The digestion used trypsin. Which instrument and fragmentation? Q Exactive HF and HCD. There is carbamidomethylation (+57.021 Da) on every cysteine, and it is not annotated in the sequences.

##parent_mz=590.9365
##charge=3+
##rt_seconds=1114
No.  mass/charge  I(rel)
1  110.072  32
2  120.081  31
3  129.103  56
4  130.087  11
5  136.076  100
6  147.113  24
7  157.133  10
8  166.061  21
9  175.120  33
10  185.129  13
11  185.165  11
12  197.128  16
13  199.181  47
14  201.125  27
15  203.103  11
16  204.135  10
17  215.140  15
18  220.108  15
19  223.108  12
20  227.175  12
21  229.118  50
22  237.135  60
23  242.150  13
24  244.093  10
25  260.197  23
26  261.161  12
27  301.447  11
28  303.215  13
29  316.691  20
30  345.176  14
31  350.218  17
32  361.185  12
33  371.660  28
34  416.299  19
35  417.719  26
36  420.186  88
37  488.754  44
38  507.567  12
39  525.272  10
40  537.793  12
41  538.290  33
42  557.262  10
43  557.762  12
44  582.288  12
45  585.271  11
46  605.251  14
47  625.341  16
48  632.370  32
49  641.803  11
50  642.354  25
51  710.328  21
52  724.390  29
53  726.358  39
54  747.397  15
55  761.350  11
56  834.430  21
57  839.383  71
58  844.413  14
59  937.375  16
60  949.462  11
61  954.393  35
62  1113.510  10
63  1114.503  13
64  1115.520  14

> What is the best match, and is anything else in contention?
  YSTHADFDSDSELKR (very strong)

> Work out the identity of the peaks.
175.120 (y1), 303.215 (y2), 416.299 (y3), 632.370 (y5), 316.691 (y5^2+), 747.397 (y6), 834.430 (y7), 417.719 (y7^2+), 949.462 (y8), 641.803 (y11^2+), 710.328 (y12^2+), 937.375 (b8), 223.108 (a2), 585.271 (precursor-17^3+), 110.072 (Imm-H), 120.081 (Imm-F), 136.076 (Imm-Y)

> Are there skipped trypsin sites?
1 altogether: after K14.

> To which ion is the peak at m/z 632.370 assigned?
The ion at m/z 632.370 is y5, corresponding to the last 5 residues (SELKR), charge 1+.